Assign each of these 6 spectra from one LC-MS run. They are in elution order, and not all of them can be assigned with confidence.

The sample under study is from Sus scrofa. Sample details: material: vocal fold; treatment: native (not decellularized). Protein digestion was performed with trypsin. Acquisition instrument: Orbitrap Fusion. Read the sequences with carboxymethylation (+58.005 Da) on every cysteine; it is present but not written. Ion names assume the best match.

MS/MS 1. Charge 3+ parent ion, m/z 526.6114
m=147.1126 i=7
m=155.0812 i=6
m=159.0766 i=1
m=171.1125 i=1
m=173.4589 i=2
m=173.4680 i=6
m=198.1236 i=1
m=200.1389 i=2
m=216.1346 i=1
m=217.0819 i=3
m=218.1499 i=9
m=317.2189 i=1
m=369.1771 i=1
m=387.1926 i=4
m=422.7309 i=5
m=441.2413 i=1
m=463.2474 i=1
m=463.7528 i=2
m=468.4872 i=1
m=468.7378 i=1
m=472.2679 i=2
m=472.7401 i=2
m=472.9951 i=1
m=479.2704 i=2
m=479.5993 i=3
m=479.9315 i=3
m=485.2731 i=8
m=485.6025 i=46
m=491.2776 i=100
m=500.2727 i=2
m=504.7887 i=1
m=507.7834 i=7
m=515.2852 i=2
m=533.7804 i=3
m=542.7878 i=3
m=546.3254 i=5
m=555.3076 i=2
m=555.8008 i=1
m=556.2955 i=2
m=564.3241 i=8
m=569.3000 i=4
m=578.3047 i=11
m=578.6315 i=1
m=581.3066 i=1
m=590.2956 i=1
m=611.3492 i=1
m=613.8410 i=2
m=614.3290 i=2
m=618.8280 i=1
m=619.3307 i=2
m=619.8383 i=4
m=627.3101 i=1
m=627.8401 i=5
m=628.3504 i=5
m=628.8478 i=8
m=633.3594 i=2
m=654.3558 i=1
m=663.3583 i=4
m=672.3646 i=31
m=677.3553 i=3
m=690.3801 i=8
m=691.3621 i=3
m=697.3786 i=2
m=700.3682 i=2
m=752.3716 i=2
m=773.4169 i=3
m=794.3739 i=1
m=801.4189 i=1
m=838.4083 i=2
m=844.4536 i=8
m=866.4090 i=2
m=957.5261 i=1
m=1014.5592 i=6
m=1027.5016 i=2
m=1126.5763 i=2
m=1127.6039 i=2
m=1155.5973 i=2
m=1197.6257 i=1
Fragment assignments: 147.1126 (y(1) +K), 218.1499 (y(2) +A), 317.2189 (y(3) +V), 546.3254 (y(6) +GTA), 633.3594 (y(7) +S), 690.3801 (y(8) +G), 387.1926 (b(3) +K(ac)SE), 500.2727 (b(4) +I), 200.1389 (y(2)-H2O), 672.3646 (y(8)-H2O), 773.4169 (y(9)-CH4SO), 844.4536 (y(10)-CH4SO), 1014.5592 (y(12)-CH4SO), 369.1771 (b(3)-H2O), 1126.5763 (b(12)-CH4SO)
Proposed peptide: K(ac)SEIGIAM(ox)GSGTAVAK
Assignment confidence: tentative, 45%
Other contenders: (ac)-KSEIGIAM(ox)GSGTAVAK [tentative, 40%]
The fragments leave the site open.

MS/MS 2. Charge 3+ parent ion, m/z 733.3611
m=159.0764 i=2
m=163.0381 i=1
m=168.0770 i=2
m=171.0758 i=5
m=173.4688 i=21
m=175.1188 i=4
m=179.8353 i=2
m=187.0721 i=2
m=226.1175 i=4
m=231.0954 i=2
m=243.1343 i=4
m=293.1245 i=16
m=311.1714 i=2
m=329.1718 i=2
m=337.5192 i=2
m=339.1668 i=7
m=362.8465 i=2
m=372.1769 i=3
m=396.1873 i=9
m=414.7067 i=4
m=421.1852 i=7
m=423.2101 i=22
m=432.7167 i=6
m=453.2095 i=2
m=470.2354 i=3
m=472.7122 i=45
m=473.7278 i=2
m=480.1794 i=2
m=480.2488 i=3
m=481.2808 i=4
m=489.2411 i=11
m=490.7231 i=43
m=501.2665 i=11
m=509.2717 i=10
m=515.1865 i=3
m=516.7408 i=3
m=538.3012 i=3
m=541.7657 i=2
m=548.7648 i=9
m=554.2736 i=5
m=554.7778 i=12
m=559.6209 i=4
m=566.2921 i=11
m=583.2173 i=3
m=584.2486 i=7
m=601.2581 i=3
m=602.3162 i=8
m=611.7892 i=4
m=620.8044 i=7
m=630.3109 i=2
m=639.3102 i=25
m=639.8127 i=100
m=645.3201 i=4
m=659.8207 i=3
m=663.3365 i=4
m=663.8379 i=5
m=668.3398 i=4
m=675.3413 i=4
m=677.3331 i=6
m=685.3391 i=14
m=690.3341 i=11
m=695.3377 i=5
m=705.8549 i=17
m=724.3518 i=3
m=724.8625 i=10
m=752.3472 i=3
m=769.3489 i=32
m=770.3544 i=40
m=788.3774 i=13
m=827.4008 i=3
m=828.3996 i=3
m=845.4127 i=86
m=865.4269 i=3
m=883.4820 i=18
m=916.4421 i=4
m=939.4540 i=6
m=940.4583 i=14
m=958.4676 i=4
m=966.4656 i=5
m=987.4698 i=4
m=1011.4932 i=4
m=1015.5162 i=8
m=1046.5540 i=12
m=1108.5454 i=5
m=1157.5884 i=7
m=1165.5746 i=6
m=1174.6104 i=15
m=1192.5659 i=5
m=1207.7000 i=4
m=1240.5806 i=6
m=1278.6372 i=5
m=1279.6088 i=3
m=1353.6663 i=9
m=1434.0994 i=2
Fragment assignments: no ion series assigned
Proposed peptide: none found

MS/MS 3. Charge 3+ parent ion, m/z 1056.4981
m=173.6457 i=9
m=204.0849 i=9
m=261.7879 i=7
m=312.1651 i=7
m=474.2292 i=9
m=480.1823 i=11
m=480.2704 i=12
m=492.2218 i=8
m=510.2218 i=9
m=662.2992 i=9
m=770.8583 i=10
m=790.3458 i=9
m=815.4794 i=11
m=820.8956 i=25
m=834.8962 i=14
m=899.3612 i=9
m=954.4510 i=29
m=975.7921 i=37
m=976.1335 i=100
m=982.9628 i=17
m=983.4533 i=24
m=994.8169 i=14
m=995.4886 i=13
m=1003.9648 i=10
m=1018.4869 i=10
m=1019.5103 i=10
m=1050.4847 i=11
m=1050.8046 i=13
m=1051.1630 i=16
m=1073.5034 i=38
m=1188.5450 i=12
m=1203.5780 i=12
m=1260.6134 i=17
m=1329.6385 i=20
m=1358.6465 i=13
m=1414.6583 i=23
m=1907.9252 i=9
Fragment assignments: 474.2292 (y(4)), 662.2992 (y(6) +GM), 790.3458 (y(7) +Q), 1073.5034 (y(10) +P(ox)GL), 1907.9252 (y(20)), 954.4510 (y(20)(2+)), 982.9628 (y(21)(2+) +G), 1018.4869 (y(22)(2+) +A), 1329.6385 (y(29)(2+)), 1414.6583 (y(31)(2+) +P(ox)G), 510.2218 (b(7)), 1203.5780 (b(15)), 1260.6134 (b(16) +G), 820.8956 (b(20)(2+)), 492.2218 (b(7)-H2O), 1050.4847 (prec-H2O(3+)), 1050.8046 (prec-NH3(3+))
Proposed peptide: GGAGPP(ox)GPEGGKGPAGPP(ox)GP(ox)PGAAGTP(ox)GLQGMP(ox)GER
Assignment confidence: doubtful, 15%
Other contenders: GGAGPP(ox)GPEGGKGPAGP(ox)PGPP(ox)GAAGTP(ox)GLQGMP(ox)GER [doubtful, 15%]; GGAGPP(ox)GPEGGKGPAGP(ox)P(ox)GPPGAAGTP(ox)GLQGMP(ox)GER [doubtful, 5%]
The fragments leave the site open.

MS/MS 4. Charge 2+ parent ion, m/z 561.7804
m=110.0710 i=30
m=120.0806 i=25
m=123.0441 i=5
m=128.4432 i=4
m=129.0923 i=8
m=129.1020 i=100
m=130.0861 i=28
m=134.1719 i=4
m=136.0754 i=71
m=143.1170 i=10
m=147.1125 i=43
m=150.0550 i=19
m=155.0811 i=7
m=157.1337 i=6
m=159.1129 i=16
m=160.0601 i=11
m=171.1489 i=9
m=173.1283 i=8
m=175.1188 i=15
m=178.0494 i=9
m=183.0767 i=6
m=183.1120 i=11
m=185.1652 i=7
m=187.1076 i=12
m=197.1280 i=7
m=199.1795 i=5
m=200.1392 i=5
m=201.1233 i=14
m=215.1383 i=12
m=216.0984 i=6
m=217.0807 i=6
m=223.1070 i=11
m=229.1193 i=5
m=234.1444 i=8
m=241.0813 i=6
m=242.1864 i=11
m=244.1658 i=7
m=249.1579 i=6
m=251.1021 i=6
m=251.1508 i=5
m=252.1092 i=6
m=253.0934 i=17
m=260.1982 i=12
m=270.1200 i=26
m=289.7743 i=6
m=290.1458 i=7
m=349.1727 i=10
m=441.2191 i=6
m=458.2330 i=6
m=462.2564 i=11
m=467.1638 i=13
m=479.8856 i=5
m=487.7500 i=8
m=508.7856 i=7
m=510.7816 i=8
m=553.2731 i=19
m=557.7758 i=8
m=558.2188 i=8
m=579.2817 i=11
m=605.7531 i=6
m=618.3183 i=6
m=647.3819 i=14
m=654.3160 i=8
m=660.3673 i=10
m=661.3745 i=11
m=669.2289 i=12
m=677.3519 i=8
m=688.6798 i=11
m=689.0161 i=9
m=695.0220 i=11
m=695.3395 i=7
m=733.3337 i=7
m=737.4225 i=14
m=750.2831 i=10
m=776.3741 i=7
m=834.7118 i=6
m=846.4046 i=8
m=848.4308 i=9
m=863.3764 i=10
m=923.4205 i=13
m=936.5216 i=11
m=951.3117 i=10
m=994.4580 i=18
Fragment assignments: 147.1125 (y(1) +K), 260.1982 (y(2) +L), 647.3819 (y(5) +CLL), 923.4205 (y(7) +CN(deam)), 994.4580 (y(8) +A), 200.1392 (b(2) +KA), 750.2831 (b(6)), 863.3764 (b(7) +L), 129.1020 (y(1)-H2O), 130.0861 (y(1)-NH3), 242.1864 (y(2)-H2O), 183.1120 (b(2)-NH3), 553.2731 (prec-NH3(2+))
Proposed peptide: KACN(deam)CLLLK
Assignment confidence: confident, 99%
Bonds covered: 6 of 8
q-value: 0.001

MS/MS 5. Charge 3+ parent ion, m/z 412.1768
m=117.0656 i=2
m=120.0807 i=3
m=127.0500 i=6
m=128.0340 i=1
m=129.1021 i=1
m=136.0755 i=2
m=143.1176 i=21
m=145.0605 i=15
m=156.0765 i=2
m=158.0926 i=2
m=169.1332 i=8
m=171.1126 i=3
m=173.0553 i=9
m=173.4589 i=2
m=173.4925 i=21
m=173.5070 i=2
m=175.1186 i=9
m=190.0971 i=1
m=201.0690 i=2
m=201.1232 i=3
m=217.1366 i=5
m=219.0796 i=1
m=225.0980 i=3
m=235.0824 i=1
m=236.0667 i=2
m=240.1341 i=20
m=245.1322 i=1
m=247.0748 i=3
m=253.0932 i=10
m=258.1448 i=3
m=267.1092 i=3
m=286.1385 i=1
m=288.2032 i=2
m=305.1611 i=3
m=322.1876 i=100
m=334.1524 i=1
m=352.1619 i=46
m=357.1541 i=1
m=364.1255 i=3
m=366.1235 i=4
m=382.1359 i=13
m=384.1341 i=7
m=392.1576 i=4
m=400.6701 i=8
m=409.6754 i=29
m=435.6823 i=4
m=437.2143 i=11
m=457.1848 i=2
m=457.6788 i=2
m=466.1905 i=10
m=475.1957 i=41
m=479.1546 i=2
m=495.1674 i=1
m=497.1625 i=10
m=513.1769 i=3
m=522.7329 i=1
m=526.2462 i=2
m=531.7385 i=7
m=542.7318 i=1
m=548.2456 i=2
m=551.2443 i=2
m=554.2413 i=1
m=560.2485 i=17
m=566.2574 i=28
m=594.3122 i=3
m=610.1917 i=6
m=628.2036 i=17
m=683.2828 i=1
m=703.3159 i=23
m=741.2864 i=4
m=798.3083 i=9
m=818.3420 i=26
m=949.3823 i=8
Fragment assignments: 175.1186 (y(1) +R), 322.1876 (y(2) +F), 437.2143 (y(3) +D), 566.2574 (y(4) +E), 703.3159 (y(5) +H), 352.1619 (y(5)(2+)), 818.3420 (y(6) +D), 409.6754 (y(6)(2+)), 949.3823 (y(7) +M), 475.1957 (y(7)(2+)), 531.7385 (y(8)(2+) +L), 560.2485 (y(9)(2+) +G), 173.0553 (b(2) +N(deam)G), 286.1385 (b(3) +L), 798.3083 (b(7)), 158.0926 (y(1)-NH3), 305.1611 (y(2)-NH3), 548.2456 (y(4)-H2O), 400.6701 (y(6)-H2O(2+)), 466.1905 (y(7)-H2O(2+)), 522.7329 (y(8)-H2O(2+)), 551.2443 (y(9)-H2O(2+)), 145.0605 (a(2)), 258.1448 (a(3)), 143.1176 (int(GL-CO)), 171.1126 (int(GL)), 217.1366 (int(LM-CO)), 219.0796 (int(MD-CO)), 225.0980 (int(DH-CO)), 245.1322 (int(LM)), 247.0748 (int(MD)), 253.0932 (int(DH)), 267.1092 (int(HE)), 364.1255 (int(DHE-H2O)), 382.1359 (int(DHE)), 384.1341 (int(MDH)), 497.1625 (int(DHED)), 513.1769 (int(MDHE)), 120.0807 (imm. F)
Proposed peptide: N(deam)GLMDHEDFR
Assignment confidence: confident, 99%
Bonds covered: 9 of 9
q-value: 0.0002
From protein: Actinin alpha 2 (ACTN2, A0A8D1QD64)

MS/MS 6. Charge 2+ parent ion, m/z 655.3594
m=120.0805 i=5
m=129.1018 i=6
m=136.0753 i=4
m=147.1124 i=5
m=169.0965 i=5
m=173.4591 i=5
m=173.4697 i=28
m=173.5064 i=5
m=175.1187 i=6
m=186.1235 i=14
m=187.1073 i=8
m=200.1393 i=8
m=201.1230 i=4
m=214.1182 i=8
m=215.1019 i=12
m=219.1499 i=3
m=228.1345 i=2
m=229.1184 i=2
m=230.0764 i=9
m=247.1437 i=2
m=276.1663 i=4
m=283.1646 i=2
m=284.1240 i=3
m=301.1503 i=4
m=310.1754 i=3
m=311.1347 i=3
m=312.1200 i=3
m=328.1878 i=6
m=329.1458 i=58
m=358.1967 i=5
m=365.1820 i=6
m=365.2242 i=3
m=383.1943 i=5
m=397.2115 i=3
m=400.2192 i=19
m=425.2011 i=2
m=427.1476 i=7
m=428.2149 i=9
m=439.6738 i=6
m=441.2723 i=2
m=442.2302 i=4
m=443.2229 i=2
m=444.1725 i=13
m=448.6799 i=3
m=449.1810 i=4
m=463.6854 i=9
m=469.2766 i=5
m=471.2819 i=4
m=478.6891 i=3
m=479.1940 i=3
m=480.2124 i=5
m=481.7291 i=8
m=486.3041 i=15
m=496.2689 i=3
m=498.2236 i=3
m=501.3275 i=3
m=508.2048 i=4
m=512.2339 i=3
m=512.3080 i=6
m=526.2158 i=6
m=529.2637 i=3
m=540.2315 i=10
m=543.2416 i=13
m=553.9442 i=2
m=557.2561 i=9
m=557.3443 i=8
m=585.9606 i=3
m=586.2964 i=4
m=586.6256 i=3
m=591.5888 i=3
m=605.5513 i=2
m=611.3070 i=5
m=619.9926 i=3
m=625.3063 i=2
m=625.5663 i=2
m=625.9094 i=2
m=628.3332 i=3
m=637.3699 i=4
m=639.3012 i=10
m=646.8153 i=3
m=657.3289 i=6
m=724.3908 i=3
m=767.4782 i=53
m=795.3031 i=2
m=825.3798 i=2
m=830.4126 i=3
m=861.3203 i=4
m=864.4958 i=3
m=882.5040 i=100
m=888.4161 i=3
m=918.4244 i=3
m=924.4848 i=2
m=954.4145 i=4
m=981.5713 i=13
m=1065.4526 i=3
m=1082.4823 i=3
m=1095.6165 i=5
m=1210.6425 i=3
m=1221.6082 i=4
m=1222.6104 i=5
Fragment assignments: 175.1187 (y(1) +R), 276.1663 (y(2) +T), 486.3041 (y(4) +PI), 557.3443 (y(5) +A), 767.4782 (y(7) +LP), 882.5040 (y(8) +D), 981.5713 (y(9) +V), 1095.6165 (y(10) +N), 1210.6425 (y(11) +N(deam)), 215.1019 (b(2) +VN(deam)), 329.1458 (b(3) +N), 428.2149 (b(4) +V), 543.2416 (b(5) +D), 469.2766 (y(4)-NH3), 637.3699 (y(6)-NH3), 864.4958 (y(8)-H2O), 311.1347 (b(3)-H2O), 312.1200 (b(3)-NH3), 526.2158 (b(5)-NH3), 639.3012 (b(6)-NH3), 187.1073 (a(2)), 301.1503 (a(3)), 400.2192 (a(4)), 169.0965 (int(PA)), 186.1235 (int(NV-CO)), 201.1230 (int(DL-CO)), 214.1182 (int(NV)), 229.1184 (int(DL)), 230.0764 (int(N(deam)N)), 328.1878 (int(VDL)), 397.2115 (int(DLPA)), 442.2302 (int(NVDL)), 444.1725 (int(N(deam)NVD))
Proposed peptide: VN(deam)NVDLPAPITR
Assignment confidence: confident, 98%
Bonds covered: 9 of 11
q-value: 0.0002